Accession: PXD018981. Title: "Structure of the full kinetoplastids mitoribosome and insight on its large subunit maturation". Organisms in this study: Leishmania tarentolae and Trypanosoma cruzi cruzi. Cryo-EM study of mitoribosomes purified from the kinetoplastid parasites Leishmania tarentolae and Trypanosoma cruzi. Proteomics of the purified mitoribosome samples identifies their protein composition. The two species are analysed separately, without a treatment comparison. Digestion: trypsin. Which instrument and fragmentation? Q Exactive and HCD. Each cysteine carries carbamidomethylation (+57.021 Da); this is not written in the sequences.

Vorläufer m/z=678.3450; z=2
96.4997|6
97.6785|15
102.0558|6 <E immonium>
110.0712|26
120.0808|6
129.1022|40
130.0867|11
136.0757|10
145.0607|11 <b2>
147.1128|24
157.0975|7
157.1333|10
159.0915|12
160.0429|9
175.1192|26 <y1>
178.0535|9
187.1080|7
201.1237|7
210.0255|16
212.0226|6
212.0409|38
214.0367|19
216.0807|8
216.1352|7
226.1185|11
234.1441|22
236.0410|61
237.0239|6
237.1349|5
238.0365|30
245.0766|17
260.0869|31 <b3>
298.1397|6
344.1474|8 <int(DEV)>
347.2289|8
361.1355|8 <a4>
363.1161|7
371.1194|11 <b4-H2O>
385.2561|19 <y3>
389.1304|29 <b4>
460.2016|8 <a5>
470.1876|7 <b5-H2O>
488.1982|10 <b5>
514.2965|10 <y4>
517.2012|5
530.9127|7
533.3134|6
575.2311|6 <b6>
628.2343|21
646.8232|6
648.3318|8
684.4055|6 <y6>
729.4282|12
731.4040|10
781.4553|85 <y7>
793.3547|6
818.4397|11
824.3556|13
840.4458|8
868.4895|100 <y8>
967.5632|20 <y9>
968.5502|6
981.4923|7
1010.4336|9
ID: SGDEVSPAVEPLR (99%)
PTMs: none
Elemental formula: C57H94N16O22
Monoisotopic mass: 1354.6729 Da
Bonds covered: 9 of 12
Source protein: CCHC-type domain-containing protein (LtaPh_3328900, A0A640KSM6)
Residues: 853-865
Precursor neutral mass: 1354.675 Da
Probable co-eluting peptide: CMAHQPVWLSK [z=2] - y1 147.1128, y2 234.1441, y3 347.2289, b3 363.1161, b5 628.2343, y6 729.4282, b7 824.3556, b8 1010.4336